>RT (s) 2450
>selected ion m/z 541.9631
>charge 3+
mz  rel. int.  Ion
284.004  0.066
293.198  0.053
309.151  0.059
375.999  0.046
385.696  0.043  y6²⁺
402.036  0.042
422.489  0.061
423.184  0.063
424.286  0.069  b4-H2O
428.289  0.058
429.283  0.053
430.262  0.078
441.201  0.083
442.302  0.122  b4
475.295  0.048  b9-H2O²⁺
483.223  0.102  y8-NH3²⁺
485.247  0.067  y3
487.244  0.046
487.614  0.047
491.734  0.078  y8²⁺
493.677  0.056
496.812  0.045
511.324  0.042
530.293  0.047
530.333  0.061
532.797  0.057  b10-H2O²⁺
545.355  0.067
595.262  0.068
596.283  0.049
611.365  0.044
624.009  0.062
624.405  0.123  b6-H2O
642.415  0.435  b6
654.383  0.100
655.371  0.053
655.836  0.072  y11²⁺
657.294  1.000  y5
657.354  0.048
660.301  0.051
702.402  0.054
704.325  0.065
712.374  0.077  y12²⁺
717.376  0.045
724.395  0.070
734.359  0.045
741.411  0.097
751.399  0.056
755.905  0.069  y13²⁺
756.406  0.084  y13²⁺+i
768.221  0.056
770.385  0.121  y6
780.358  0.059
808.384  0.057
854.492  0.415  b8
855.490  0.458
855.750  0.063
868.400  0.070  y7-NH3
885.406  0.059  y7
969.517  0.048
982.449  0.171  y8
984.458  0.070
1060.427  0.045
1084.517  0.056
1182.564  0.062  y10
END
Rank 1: LSIKVTPDLDGFYR, confident, 99%
Formula: C75H118N18O22; Calculated mass: 1622.8668 Da; Error: +0.4 ppm; Intensity explained: 54%; Organism: Mycobacterium phage; Observed mass: 1622.867 Da; Order taken from the database: V5-T6, D10-G11, F12-R14

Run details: Source organism: Mycobacterium phage Bxb1. Sample details: material: purified phage particles; extract: SDS lysate, S-trap tryptic digest. Enzyme: trypsin. Mass spectrometer: timsTOF Pro 2.